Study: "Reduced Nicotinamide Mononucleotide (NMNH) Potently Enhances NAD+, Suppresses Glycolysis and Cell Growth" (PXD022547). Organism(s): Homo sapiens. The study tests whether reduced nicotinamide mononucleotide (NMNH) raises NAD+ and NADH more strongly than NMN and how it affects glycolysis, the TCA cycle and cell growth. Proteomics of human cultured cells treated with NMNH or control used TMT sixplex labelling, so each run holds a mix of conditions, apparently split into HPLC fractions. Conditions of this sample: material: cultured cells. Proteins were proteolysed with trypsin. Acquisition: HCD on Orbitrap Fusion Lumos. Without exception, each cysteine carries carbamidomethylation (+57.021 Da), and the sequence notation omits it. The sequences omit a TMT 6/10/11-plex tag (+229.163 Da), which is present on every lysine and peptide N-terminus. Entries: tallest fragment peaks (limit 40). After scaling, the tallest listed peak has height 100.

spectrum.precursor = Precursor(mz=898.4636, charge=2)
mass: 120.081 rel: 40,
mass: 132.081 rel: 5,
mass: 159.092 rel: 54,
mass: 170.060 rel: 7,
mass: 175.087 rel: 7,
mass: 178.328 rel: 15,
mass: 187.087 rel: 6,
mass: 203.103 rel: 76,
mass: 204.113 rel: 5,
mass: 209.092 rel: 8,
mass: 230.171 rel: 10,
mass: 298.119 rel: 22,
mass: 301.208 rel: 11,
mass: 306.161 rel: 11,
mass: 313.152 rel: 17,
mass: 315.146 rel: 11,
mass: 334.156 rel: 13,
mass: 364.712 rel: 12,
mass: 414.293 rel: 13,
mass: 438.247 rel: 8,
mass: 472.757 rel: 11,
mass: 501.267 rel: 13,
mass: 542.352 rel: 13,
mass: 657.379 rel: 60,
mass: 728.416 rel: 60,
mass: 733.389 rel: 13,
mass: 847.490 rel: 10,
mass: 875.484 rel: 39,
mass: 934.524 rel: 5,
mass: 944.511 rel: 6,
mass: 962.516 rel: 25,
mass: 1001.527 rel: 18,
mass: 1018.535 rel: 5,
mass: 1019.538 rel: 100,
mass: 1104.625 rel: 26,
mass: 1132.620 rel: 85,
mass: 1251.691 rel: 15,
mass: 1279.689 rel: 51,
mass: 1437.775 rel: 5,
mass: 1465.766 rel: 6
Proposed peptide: ALQDAFSGLFWQPS
Estimated confidence: confident
Molecular formula: C82[13C]4H123N18[15N]O23; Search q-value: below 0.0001; Source protein: CDK-activating kinase assembly factor MAT1 (MNAT1, P51948); Neutral mass: 1794.913 Da
Fragment annotation:
  203.103 y2
  301.208 b1
  414.293 b2
  542.352 b3
  657.379 b4
  728.416 b5
  875.484 b6
  962.516 b7
  1019.538 b8
  1132.620 b9
  1279.689 b10
  1465.766 b11
  313.152 y3-H2O
  944.511 b7-H2O
  1001.527 b8-H2O
  847.490 a6
  934.524 a7
  1104.625 a9
  1251.691 a10
  1437.775 a11
  306.161 int(FW-CO)
  315.146 int(WQ)
  334.156 int(FW)
  120.081 immonium F
  159.092 immonium W
  230.171 intact tag